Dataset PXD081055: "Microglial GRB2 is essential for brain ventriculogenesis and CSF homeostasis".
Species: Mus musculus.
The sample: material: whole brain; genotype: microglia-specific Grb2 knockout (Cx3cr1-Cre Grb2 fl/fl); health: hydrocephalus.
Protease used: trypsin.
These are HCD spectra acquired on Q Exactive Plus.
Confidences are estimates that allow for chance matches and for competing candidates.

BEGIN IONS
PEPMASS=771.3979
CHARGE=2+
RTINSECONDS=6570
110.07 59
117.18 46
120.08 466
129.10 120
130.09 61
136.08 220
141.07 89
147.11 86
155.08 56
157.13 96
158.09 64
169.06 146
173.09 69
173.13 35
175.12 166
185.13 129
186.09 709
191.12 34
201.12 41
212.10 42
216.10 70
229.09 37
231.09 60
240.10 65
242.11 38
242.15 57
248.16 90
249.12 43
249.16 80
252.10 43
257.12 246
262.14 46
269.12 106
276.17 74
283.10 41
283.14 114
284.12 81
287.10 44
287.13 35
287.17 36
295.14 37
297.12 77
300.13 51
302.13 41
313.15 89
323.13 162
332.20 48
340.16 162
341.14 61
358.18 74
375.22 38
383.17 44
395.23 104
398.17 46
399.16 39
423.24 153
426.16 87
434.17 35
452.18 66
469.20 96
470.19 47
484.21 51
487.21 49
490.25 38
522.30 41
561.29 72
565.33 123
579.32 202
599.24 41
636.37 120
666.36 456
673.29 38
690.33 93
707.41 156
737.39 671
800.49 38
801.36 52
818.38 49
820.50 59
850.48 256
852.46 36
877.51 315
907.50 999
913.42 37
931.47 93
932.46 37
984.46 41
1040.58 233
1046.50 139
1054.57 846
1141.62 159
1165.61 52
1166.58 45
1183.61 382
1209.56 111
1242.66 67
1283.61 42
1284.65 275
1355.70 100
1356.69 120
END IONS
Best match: ANNTTYGLAAGLFTK (prob. 90%)
Mods: none; Mass error: -4.7 ppm; Bonds covered: 12 of 14; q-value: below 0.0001; Source protein: Aldehyde dehydrogenase 1A1 (Aldh1a1, P24549); Protein's organism: Mus musculus; Precursor neutral mass: 1540.781 Da; Order not shown by the fragments: A1-N2, G11-L12
What each peak is:
y(1): 147.11
y(2): 248.16
y(3): 395.23
y(5): 565.33
y(6): 636.37
y(7): 707.41
y(8): 820.50
y(9): 877.51
y(10): 1040.58
y(11): 1141.62
y(12): 1242.66
b(2): 186.09
b(3): 300.13
y(1)-18: 129.10
y(1)-17: 130.09
b(2)-17: 169.06
b(3)-17: 283.10
b(4)-18: 383.17
b(5)-18: 484.21
a(2): 158.09
GLA internal: 242.15
immonium F: 120.08
immonium Y: 136.08
Probably co-isolated: ANATEFGLASGVFTR (2+), giving y(1) 175.12, b(3) 257.12, y(2) 276.17, y(3) 423.24, b(5) 487.21, y(4) 522.30, y(5) 579.32, y(6) 666.36, y(7) 737.39, y(8) 850.48, y(9) 907.50, y(10) 1054.57, y(11) 1183.61, y(12) 1284.65, y(13) 1355.70